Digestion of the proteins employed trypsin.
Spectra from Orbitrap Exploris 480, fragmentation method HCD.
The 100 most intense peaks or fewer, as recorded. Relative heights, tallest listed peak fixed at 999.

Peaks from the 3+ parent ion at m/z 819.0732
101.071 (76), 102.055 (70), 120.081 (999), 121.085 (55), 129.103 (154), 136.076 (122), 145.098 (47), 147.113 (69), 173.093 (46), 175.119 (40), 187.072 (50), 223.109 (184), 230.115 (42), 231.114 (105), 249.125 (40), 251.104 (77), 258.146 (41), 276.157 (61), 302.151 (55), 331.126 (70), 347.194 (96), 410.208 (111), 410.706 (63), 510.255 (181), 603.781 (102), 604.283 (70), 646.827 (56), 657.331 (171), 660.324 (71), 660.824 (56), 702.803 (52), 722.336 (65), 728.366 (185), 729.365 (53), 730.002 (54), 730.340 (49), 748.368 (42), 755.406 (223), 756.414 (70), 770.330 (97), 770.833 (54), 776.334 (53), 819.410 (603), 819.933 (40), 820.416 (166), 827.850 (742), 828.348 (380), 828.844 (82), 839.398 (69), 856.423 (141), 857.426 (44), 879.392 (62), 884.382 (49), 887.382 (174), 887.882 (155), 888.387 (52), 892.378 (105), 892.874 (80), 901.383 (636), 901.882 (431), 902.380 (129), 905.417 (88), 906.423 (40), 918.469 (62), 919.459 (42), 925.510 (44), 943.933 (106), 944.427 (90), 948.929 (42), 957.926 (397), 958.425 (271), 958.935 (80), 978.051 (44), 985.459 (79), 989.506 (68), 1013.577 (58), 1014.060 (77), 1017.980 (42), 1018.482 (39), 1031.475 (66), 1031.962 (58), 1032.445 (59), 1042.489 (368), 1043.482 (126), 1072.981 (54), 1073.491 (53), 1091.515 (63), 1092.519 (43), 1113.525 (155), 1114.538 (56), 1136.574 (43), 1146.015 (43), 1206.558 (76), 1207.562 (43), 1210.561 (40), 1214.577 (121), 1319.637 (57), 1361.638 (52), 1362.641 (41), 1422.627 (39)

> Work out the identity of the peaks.
y1 = 175.119 | y6 = 722.336 | y7²⁺ = 410.208 | y8 = 918.469 | y9 = 989.506 | y10 = 1136.574 | b7 = 905.417 | b10 = 1206.558 | b10²⁺ = 603.781 | b11 = 1319.637 | b11²⁺ = 660.324 | b19²⁺ = 1091.515 | y7-CH4SO = 755.406 | y9-CH4SO = 925.510 | a1 = 101.071 | internal PFG = 302.151 | imm(F) = 120.081 | imm(Y) = 136.076 | imm(F) iso1 = 121.085 | y7²⁺ iso1 = 410.706 | b10²⁺ iso1 = 604.283 | b11²⁺ iso1 = 660.824 | y7-CH4SO iso1 = 756.414 | b7 iso1 = 906.423 | b10 iso1 = 1207.562

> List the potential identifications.
1. QDLRDNYPFGLFAVPM[+15.9949]SDVVR [probable]

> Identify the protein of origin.
Phenylacetate-coenzyme A ligase (SAMN02745219_02953, A0A1M6KRF4, Desulfofundulus thermosubterraneus), residues 66 to 86.

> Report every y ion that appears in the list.
y1, y6, y7, y8, y9 and y10.